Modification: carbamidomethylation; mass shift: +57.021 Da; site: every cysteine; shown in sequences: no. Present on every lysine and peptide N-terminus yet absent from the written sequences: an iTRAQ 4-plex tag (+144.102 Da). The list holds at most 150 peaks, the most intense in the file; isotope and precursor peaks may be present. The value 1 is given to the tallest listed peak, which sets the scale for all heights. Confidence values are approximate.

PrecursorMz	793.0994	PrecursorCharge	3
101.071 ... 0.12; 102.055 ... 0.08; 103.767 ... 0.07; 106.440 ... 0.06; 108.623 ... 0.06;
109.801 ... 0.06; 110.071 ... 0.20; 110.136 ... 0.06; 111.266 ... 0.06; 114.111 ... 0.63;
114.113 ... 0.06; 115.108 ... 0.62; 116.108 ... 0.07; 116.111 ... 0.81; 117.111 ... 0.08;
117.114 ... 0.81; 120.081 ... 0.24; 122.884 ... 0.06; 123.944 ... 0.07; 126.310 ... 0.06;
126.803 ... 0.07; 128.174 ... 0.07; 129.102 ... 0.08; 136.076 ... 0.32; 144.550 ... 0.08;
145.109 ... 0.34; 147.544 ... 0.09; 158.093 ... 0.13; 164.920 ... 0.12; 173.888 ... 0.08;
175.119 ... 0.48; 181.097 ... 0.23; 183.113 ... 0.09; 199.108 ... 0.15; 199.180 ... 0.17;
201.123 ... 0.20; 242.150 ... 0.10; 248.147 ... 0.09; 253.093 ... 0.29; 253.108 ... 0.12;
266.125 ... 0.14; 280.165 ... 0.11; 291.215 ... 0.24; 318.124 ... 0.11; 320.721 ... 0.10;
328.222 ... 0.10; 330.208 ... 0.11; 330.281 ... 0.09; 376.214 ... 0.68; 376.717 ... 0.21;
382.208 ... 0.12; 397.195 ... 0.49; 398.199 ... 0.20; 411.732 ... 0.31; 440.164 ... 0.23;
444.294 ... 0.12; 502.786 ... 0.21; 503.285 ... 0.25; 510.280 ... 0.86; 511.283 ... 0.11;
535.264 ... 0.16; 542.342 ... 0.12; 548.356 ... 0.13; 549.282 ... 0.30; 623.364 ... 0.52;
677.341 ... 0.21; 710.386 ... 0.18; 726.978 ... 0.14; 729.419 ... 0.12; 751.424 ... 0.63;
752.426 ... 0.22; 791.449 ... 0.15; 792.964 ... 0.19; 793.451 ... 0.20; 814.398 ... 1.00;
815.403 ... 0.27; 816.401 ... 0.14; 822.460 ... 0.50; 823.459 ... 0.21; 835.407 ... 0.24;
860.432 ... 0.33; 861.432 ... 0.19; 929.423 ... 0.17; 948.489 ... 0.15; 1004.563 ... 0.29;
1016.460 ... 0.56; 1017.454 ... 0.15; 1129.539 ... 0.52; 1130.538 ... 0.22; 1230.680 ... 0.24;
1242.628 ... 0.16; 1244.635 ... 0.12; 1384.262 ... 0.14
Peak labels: y(1) 175.119; y(4) 549.282; y(5) 677.341; y(6) 814.398; y(7) 929.423; y(8) 1016.460; y(9) 1129.539; y(10) 1242.628; b(2) 397.195; b(3) 510.280; b(4) 623.364; b(5) 751.424; b(5)^2+ 376.214; b(6) 822.460; b(6)^2+ 411.732; y(1)-17 158.093; y(2)-17 318.124; b(8)-18 1004.563; b(8)-18^2+ 502.786; int(LS-18) 183.113; int(LS) 201.123; int(IQ) 242.150; int(DH) 253.093; int(HQ) 266.125; Imm-Q 101.071; Imm-H 110.071; tag ion 145.109; reporter 114.111; reporter 114.113; reporter 115.108; reporter 116.108; reporter 116.111; reporter 117.111; reporter 117.114; b(5)^2+ isotope 376.717; b(2) isotope 398.199; b(8)-18^2+ isotope 503.285; b(3) isotope 511.283; b(5) isotope 752.426; y(6) isotope 815.403; y(6) 2nd isotope 816.401; b(6) isotope 823.459; y(9) isotope 1130.538
Leading candidate: HDIIQALSLLLSDHQTLCR
Probability correct: 99%
Calculated mass: 2376.2705 Da
Error: +2.4 ppm
Matched intensity: 68%
Taxon: Mus musculus
Stretches of unproven order: H1-D2, L7-L9, T16-C18

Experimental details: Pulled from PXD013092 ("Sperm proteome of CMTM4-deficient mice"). Sample organism: Mus musculus. Sample details: material: sperm; itraq mix: Cmtm4 knockout and wild type. Proteins were cut into peptides with trypsin. Which instrument? Q Exactive.